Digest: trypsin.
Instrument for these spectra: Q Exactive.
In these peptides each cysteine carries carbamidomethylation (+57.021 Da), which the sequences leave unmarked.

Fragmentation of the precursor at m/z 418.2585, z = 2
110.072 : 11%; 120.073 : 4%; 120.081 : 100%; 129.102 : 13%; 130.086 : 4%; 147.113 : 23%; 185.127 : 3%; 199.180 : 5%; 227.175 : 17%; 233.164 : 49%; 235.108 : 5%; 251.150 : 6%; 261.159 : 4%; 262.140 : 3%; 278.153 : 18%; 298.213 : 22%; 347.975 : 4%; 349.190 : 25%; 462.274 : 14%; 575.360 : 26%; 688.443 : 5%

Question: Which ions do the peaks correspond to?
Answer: 120.08 [F immonium]; 129.10 [y1-H2O]; 130.09 [y1-NH3]; 147.11 [y1]; 185.13 [internal LA]; 199.18 [internal II-CO]; 227.18 [internal II]; 233.16 [a2]; 261.16 [b2]; 278.15 [y2]; 298.21 [internal ILA]; 349.19 [y3]; 462.27 [y4]; 575.36 [y5]; 688.44 [y6]

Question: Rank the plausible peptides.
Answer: FIILAMK, probability 99%

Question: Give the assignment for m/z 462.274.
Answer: m/z 462.274 = y4; the last 4 residues (LAMK), charge 1+.

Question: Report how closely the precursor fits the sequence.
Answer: We calculate m/z 418.2591, so the error is -1.5 ppm.

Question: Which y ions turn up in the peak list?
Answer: y1, y2, y3, y4, y5 and y6.